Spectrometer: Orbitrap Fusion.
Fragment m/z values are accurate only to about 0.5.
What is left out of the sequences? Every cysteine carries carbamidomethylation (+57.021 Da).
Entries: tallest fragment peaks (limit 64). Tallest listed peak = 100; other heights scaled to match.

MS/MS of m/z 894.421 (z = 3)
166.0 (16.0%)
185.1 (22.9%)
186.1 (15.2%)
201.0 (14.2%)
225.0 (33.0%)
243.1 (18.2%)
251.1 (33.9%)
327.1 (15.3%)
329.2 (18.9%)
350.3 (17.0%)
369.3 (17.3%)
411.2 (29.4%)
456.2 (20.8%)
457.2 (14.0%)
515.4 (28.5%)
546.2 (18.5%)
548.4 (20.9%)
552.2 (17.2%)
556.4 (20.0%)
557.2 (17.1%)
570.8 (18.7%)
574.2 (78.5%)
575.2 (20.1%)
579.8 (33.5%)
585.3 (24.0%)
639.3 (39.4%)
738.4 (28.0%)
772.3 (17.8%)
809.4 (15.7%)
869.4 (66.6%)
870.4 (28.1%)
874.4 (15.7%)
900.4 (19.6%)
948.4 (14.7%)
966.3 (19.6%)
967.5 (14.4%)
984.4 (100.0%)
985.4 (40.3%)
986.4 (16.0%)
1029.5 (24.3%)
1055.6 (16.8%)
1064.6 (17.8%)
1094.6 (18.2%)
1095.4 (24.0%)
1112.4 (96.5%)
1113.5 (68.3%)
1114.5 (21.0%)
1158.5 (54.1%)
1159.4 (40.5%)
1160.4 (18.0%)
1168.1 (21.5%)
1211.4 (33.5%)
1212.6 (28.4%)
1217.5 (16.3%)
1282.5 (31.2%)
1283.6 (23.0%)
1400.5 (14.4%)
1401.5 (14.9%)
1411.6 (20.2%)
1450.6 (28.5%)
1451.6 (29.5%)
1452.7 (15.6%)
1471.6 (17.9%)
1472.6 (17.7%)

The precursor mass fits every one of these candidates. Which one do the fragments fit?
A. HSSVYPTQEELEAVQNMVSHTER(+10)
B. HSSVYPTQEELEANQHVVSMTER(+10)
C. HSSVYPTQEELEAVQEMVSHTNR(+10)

A

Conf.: 99%
Peak identities:
| m/z | ion |
|---|---|
| 185.1 | y1+ |
| 225.0 | b2+ |
| 411.2 | b4+ |
| 515.4 | b9++ |
| 552.2 | y4+ |
| 574.2 | b5+ |
| 575.2 | b5+ isotope |
| 579.8 | b10++ |
| 639.3 | y5+ |
| 738.4 | y6+ |
| 772.3 | b7+ |
| 869.4 | y7+ |
| 870.4 | y7+ isotope |
| 900.4 | b8+ |
| 1029.5 | b9+ |
| 1158.5 | b10+ |
| 1159.4 | b10+ isotope |
| 1400.5 | b12+ |
| 1401.5 | b12+ isotope |
| 1471.6 | b13+ |
| 1472.6 | b13+ isotope |